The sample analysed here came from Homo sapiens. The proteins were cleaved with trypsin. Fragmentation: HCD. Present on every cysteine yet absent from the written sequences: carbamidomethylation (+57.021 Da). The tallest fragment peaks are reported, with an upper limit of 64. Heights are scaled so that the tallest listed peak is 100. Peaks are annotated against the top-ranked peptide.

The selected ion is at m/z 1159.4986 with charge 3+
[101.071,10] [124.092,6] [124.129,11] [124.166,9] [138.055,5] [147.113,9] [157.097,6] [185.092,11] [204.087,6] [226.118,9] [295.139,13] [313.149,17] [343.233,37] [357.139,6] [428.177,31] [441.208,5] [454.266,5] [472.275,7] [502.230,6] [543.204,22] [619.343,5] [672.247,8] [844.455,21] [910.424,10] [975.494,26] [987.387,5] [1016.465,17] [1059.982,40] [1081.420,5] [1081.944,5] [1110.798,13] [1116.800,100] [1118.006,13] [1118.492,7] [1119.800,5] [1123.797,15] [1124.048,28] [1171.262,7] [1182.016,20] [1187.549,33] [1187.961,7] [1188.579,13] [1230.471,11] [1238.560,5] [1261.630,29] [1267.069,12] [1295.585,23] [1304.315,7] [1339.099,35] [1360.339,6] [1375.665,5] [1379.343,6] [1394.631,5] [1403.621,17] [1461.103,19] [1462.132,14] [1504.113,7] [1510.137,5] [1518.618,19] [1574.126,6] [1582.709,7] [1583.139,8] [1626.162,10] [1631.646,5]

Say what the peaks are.
147.113  y1
343.233  y3
472.275  y4
619.343  y5
844.455  y7
975.494  y8
1375.665  y12
910.424  y16²⁺
1016.465  y18²⁺
1059.982  y19²⁺
1182.016  y21²⁺
1238.560  y22²⁺
1267.069  y23²⁺
1295.585  y24²⁺
1339.099  y25²⁺
1403.621  y26²⁺
226.118  b3
313.149  b4
441.208  b5
454.266  y4-H2O
1510.137  y28-NH3²⁺
295.139  b4-H2O
101.071  a2
157.097  internal-PS-CO
185.092  internal-PS
428.177  internal-PSQD
502.230  internal-PQFE
543.204  internal-PSQDD
672.247  internal-PSQDDE

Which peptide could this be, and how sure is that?
1. GAPSQDDESGGIEDSPDRGACSTPDMPQFEPVK	99%

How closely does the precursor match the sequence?
With a calculated m/z of 1159.4999, the error comes to -1.2 ppm.

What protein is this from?
Band 4.1-like protein 1 (EPB41L1, Q9H4G0), residues 664 to 696.

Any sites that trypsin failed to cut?
1 missed, following R18.